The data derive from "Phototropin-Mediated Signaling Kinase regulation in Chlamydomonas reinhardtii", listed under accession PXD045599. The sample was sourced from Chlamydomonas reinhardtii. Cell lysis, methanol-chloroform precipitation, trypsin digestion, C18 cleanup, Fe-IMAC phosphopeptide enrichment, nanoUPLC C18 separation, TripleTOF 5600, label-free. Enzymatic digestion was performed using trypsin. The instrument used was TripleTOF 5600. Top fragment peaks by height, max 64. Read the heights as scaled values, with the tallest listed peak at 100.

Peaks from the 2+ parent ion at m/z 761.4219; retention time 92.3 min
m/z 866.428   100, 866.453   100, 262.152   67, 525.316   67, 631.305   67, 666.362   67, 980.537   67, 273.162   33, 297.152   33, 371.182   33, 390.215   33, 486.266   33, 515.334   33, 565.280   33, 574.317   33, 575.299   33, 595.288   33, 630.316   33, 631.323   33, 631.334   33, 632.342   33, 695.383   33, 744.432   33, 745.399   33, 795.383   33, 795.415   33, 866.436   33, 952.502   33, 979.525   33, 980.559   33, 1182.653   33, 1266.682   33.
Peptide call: AAISSLLAEYLGASR 99%
Chemical formula: C67H112N18O22 | Theoretical neutral mass: 1520.8199 Da | Error: +6.2 ppm | Bonds covered: 7 of 14 | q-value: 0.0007 | Source protein: MI domain-containing protein (CHLRE_09g415800v5, A0A2K3DG12) | Species: Chlamydomonas reinhardtii | Observed mass: 1520.829 Da
Matched peaks: y2+ at 262.152, b6-H2O+ at 525.316, y6+ at 666.362, y4+ at 390.215, y5-NH3+ at 486.266, y7+ at 795.415, y8+ at 866.436, y9+ at 979.525, y12+ at 1266.682